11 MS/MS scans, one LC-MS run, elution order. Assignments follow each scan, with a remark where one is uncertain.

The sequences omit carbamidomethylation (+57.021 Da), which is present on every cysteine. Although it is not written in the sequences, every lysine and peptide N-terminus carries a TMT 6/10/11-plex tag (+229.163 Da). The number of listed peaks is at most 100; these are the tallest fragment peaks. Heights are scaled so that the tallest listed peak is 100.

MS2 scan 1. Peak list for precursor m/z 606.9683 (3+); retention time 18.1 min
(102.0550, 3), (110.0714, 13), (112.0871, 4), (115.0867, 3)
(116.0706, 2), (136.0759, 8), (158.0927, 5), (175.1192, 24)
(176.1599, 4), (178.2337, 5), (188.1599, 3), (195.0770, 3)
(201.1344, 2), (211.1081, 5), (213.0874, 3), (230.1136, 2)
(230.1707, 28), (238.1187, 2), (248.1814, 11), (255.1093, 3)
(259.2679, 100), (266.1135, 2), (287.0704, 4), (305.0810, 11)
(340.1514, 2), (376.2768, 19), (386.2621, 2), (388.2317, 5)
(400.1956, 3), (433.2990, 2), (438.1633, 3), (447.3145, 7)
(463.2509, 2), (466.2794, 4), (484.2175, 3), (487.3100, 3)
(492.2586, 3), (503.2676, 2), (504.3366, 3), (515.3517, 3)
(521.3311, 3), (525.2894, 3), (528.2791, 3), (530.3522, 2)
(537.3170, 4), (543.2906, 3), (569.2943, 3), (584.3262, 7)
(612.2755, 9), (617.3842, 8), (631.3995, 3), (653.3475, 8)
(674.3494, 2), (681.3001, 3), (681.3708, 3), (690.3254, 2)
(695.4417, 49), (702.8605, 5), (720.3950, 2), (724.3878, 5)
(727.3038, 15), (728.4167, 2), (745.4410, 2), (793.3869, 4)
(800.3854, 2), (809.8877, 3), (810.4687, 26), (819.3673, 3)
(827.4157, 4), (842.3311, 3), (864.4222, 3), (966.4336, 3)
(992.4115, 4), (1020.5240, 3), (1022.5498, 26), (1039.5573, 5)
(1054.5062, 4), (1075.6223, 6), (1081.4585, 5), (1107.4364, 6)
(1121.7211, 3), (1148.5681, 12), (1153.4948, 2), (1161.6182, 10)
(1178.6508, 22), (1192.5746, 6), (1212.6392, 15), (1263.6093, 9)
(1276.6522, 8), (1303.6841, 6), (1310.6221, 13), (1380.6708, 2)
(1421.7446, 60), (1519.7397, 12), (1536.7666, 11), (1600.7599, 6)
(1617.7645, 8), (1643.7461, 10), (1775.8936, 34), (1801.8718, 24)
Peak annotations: none made
Peptide call: no confident match
Measured neutral mass: 1817.883 Da

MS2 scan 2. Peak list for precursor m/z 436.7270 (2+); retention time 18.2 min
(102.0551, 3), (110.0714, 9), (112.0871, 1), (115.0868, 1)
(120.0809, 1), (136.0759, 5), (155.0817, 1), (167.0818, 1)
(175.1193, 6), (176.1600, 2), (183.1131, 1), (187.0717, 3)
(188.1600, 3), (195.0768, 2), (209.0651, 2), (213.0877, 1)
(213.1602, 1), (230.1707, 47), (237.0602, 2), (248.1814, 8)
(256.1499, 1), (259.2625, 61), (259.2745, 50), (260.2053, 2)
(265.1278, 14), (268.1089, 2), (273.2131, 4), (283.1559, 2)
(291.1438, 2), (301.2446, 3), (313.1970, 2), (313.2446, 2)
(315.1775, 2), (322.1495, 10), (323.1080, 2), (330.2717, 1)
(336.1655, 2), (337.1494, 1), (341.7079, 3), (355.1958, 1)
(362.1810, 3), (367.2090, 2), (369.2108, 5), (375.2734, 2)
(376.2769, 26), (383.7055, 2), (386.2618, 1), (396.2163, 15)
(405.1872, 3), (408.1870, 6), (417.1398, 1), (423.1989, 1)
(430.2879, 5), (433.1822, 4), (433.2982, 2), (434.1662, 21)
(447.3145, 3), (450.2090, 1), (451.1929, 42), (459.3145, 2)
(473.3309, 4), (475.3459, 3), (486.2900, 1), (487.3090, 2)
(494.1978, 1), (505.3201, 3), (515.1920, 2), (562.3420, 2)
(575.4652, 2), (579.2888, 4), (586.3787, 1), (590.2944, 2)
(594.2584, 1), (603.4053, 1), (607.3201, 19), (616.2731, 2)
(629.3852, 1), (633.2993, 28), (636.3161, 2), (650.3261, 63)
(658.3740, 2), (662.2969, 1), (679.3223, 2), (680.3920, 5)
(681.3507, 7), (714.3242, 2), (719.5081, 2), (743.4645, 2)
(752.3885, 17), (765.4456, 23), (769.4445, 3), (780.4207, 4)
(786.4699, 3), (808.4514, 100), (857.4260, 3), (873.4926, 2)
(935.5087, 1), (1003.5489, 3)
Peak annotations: none made
Peptide call: no reliable match
Measured neutral mass: 871.439 Da

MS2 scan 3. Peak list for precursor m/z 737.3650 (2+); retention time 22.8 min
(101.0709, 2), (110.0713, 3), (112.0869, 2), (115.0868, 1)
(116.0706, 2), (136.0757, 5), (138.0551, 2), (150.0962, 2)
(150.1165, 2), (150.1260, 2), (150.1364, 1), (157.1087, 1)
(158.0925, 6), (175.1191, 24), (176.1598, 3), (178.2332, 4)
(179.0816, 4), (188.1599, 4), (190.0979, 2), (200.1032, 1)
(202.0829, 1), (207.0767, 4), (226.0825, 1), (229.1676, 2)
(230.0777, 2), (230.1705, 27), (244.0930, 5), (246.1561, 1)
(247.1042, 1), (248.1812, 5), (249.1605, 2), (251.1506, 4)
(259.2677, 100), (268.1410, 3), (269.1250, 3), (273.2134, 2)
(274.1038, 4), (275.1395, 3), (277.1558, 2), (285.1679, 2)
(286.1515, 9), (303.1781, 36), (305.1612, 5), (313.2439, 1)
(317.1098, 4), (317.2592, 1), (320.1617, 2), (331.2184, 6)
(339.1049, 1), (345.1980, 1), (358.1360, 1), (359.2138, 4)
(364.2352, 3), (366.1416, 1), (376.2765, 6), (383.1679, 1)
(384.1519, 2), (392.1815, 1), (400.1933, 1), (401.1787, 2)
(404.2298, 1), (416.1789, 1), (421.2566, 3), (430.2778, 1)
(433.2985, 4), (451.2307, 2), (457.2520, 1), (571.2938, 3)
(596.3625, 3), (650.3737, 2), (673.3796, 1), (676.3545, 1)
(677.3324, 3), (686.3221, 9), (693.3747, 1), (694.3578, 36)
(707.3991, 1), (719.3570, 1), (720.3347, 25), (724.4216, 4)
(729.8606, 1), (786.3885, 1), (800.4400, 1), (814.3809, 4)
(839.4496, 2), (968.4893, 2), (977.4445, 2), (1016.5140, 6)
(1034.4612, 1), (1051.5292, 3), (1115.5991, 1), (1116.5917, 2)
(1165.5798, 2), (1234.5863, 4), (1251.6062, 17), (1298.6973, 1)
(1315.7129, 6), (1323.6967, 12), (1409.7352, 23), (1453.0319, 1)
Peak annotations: 376.2765: y1 +K; 433.2985: y2 +G; 596.3625: y3 +Y; 724.4216: y4 +Q; 839.4496: y5 +D; 968.4893: y6 +E; 359.2138: b1 +E; 707.3991: y4-NH3; 1051.5292: y7-CH4SO; 571.2938: b3-CH4SO; 686.3221: b4-CH4SO; 814.3809: b5-CH4SO; 977.4445: b6-CH4SO; 1034.4612: b7-CH4SO; 331.2184: a1; 101.0709: Imm-Q; 136.0757: Imm-Y; 230.1705: whole tag
Peptide call: EM[Oxidation]EDQYGK (90%)
Monoisotopic mass: 1472.7223 Da
Mass error: -4.6 ppm
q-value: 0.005
Protein match: Putative peptidyl-prolyl cis-trans isomerase YacD (yacD, P37566)
Species: Bacillus subtilis
Measured neutral mass: 1472.715 Da
Order not shown by the fragments: none

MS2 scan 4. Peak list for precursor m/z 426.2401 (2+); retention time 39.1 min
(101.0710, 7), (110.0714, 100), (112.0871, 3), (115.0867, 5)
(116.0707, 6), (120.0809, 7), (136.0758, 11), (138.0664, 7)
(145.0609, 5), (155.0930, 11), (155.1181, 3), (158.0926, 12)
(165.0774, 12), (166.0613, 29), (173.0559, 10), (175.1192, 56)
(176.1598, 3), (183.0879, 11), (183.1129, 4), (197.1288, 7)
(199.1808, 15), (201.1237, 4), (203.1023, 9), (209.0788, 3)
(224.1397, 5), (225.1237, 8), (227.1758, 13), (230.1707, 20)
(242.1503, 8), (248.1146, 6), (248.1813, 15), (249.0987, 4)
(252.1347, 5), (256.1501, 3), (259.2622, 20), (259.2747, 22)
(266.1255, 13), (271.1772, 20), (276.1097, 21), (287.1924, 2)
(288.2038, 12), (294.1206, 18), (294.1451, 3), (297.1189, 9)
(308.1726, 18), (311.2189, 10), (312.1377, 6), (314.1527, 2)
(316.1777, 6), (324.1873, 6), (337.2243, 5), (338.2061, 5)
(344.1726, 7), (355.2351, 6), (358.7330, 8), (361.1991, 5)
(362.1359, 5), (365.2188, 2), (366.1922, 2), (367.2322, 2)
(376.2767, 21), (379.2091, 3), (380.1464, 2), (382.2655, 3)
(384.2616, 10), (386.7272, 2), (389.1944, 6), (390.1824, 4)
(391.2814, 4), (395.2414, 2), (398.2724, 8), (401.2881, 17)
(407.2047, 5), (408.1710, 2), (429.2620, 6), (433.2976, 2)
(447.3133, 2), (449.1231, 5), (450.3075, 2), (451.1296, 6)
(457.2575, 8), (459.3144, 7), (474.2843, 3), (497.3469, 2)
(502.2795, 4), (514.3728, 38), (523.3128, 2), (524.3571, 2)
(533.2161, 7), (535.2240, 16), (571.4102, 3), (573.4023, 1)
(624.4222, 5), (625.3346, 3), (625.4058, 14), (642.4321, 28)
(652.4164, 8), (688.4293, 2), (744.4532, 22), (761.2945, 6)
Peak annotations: none made
Peptide call: unassigned
Measured neutral mass: 850.466 Da

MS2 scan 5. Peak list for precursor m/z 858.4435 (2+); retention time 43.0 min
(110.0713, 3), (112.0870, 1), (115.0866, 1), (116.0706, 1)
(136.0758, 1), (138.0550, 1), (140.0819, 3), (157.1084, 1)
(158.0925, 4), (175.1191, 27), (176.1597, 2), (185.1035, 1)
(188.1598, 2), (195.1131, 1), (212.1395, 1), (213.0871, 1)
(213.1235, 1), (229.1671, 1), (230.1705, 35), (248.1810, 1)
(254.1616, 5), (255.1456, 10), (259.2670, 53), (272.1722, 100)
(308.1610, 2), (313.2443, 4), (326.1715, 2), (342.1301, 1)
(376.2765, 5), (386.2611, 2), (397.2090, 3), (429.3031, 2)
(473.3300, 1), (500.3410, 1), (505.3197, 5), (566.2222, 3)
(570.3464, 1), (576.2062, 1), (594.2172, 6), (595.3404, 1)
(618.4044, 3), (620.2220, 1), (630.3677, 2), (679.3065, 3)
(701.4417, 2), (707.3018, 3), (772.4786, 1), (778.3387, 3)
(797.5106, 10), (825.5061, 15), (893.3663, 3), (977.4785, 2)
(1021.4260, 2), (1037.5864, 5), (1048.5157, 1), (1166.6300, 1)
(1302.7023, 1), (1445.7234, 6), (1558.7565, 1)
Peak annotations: none made
Peptide call: no confident match
Measured neutral mass: 1714.872 Da

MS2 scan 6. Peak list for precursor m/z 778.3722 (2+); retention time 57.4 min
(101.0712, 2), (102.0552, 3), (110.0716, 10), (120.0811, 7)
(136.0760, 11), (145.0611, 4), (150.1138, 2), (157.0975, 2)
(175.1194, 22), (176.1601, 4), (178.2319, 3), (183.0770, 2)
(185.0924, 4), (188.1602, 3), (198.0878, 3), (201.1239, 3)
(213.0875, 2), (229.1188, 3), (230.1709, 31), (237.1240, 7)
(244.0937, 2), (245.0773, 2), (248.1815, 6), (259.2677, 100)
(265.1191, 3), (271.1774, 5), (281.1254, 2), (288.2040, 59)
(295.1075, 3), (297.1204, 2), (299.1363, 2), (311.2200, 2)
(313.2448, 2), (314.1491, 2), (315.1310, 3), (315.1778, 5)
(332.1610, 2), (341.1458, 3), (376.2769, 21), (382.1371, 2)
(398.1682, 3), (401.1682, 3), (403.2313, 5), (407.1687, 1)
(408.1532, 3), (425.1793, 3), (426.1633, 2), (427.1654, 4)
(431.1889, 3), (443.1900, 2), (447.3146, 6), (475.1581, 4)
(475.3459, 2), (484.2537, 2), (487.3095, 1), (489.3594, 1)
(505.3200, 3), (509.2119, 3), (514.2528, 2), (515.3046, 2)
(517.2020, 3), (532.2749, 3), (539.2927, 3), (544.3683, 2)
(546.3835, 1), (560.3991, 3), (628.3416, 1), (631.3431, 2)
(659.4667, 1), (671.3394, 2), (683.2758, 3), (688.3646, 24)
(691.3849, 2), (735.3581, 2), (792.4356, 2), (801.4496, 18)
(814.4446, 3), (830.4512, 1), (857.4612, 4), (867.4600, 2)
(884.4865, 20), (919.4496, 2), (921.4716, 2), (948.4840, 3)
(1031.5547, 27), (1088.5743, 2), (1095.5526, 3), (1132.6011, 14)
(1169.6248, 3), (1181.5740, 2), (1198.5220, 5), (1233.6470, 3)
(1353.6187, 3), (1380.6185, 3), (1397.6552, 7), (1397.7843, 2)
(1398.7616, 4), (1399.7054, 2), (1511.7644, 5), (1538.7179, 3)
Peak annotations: none made
Peptide call: unassigned
Measured neutral mass: 1554.730 Da

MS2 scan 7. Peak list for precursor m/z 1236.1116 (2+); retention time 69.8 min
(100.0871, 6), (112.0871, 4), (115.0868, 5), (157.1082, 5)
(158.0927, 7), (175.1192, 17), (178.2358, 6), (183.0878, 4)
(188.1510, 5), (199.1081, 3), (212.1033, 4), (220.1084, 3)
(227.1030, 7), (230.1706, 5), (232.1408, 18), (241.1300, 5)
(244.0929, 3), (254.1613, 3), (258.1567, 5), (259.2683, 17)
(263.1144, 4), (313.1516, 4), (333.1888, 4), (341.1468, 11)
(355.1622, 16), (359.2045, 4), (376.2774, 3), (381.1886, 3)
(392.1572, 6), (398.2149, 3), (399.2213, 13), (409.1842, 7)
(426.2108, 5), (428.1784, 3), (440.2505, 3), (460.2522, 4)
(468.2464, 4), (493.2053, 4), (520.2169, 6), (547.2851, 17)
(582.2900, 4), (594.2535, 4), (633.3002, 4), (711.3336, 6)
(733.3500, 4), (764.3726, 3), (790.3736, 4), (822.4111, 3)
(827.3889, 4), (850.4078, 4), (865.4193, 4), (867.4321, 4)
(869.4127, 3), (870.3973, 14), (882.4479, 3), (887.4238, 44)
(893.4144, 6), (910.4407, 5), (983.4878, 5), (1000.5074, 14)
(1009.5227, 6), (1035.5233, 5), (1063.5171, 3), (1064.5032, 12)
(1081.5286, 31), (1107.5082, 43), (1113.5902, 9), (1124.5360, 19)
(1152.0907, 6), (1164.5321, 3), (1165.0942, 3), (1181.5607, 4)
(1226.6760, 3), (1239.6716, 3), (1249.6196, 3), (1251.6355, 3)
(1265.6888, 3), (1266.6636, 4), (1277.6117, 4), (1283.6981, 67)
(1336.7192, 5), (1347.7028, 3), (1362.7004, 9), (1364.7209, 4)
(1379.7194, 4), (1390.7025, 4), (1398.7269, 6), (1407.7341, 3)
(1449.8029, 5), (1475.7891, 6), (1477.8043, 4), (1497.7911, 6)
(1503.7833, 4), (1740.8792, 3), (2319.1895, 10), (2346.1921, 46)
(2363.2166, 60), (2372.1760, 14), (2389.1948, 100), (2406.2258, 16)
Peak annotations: none made
Peptide call: unassigned
Measured neutral mass: 2470.209 Da

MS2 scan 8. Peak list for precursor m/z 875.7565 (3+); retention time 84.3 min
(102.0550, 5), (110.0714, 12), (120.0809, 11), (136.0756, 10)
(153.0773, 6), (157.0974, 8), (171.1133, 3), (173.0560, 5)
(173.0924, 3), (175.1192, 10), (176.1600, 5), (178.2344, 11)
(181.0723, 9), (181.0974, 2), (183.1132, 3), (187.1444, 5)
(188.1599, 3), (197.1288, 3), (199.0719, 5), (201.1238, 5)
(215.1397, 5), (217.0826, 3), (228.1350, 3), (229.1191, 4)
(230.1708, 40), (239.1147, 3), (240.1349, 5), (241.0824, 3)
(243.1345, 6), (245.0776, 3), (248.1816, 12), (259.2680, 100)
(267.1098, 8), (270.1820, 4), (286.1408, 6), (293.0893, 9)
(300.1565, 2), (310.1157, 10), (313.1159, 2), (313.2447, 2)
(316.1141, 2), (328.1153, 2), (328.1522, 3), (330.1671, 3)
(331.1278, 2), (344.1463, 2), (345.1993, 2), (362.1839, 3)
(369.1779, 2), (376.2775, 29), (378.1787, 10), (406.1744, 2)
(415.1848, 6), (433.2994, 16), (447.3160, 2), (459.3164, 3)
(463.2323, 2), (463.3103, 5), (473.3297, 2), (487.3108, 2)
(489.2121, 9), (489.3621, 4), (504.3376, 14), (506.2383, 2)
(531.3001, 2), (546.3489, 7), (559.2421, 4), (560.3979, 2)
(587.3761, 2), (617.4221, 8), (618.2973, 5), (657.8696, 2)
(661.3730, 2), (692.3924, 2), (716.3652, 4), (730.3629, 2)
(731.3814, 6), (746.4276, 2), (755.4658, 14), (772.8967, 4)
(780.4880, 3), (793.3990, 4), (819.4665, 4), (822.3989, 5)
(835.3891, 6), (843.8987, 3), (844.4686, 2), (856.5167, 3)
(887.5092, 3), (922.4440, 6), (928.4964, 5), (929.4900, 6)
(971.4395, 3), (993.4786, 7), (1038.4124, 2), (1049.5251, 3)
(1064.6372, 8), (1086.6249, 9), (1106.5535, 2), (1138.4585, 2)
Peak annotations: none made
Peptide call: none found
Measured neutral mass: 2624.248 Da

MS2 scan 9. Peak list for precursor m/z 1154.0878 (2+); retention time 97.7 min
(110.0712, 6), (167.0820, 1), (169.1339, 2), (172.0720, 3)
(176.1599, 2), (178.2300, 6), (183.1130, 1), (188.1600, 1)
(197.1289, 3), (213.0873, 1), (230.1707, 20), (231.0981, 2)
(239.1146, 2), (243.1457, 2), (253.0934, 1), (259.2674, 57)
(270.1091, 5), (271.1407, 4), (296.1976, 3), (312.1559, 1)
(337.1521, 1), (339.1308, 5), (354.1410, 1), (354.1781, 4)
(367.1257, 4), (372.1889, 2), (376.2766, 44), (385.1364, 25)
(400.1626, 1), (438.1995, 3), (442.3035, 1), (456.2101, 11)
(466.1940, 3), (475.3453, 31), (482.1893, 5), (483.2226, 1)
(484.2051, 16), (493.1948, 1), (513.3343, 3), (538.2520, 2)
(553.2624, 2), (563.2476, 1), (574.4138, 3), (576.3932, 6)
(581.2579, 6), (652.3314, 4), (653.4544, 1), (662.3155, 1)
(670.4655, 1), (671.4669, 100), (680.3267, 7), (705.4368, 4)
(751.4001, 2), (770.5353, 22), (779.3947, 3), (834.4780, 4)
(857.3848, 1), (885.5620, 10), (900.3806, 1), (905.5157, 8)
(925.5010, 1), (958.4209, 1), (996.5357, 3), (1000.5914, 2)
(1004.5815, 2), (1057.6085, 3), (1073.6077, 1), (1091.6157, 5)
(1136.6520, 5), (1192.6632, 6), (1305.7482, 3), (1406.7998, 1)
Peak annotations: none made
Peptide call: not identified
Measured neutral mass: 2306.161 Da

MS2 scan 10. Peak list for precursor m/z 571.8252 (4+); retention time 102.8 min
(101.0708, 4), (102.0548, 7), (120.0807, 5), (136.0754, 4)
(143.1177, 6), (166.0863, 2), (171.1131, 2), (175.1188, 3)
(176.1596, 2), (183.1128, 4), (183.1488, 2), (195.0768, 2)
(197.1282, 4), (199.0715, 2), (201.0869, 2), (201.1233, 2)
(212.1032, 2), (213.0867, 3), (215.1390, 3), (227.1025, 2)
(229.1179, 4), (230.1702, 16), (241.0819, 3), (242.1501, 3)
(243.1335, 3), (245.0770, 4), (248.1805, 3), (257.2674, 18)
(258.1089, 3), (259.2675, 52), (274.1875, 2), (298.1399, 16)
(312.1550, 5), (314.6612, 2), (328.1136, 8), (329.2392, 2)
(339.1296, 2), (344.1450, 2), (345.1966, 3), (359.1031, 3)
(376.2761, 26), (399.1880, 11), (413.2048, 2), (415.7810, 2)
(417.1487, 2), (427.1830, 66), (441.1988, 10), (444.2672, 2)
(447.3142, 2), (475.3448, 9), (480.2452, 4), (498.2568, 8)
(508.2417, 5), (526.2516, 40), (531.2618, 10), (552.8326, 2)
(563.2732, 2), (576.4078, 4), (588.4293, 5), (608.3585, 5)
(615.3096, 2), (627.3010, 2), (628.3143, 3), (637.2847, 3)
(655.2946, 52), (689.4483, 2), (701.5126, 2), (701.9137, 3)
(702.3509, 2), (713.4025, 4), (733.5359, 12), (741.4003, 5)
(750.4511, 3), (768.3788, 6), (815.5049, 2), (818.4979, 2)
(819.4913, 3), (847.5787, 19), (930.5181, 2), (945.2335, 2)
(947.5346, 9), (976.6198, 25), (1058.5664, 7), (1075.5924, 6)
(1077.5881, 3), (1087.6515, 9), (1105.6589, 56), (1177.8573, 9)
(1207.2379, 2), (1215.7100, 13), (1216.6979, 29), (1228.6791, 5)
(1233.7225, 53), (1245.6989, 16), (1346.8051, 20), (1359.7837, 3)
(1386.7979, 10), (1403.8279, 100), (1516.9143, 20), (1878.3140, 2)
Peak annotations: none made
Peptide call: no reliable match
Measured neutral mass: 2283.272 Da

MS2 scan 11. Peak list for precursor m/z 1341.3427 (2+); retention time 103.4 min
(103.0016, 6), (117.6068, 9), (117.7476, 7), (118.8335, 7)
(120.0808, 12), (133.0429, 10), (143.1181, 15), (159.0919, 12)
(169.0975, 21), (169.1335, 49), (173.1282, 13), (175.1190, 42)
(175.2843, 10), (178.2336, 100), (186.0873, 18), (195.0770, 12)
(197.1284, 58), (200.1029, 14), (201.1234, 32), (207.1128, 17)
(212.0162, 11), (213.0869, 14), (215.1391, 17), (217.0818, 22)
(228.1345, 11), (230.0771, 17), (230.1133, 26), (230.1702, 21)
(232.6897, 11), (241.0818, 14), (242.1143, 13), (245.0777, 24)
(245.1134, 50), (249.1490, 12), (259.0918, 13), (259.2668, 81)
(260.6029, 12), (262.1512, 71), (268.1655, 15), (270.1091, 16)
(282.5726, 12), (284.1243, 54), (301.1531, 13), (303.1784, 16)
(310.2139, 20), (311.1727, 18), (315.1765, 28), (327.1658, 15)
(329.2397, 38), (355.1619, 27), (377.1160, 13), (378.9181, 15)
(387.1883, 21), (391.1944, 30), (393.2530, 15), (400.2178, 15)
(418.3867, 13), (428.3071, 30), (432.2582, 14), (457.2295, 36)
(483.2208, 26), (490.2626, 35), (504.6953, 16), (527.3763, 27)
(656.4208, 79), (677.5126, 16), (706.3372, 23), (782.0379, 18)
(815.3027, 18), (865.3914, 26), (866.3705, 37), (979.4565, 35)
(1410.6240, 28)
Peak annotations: 175.1190: y1 +R; 329.2397: b1 +V; 428.3071: b2 +V; 527.3763: b3 +V; 230.1702: whole tag
Peptide call: VVVKLLINARNSQHLHLIR (55%)
Measured neutral mass: 2680.671 Da

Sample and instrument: organism=Bacillus subtilis PY79. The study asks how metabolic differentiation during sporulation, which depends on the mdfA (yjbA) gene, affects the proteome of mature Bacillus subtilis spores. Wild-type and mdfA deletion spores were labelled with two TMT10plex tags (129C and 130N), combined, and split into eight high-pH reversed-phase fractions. Sample details: strain: PY79; material: mature spores; extract: high pH reversed-phase peptide fraction; fraction: 1. Enzyme: trypsin. The instrument used was Orbitrap Fusion.